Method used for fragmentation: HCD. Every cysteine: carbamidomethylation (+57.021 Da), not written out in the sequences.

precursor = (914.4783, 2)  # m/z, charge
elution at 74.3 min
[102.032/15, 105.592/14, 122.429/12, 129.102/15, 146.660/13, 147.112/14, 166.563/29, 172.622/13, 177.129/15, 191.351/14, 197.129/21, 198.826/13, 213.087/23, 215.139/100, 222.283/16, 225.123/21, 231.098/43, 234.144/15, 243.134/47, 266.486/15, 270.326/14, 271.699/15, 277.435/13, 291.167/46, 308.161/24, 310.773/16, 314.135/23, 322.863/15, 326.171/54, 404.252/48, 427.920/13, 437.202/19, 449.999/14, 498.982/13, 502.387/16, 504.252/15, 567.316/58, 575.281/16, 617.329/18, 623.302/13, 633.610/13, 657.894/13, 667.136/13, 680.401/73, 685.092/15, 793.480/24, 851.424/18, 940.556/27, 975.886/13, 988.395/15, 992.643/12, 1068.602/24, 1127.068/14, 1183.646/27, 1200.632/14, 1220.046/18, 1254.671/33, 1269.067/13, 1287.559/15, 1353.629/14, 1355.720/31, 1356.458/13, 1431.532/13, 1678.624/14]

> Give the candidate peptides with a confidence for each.
ELTETADQFILYLGSK
Estimated probability: 99%
Runners-up: nothing close

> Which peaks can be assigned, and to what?
y1-H2O 129.102
y1 147.112
TE-H2O internal 213.087
a2 215.139
b2-H2O 225.123
TE internal 231.098
y2 234.144
b2 243.134
y3 291.167
b3-H2O 326.171
y4 404.252
y5 567.316
y6 680.401
y7 793.480
y8 940.556
y9 1068.602
y10 1183.646
y11 1254.671
y12 1355.720

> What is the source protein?
Laminin subunit alpha-4 (LAMA4, Q16363), residues 873 to 888.

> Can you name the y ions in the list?
y1, y2, y3, y4, y5, y6, y7, y8, y9, y10, y11 and y12.

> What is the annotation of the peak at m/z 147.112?
Identity of m/z 147.112: y1 - the last residue (K), charge 1+.

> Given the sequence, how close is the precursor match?
The m/z calculates to 914.4724, so the error is +6.5 ppm.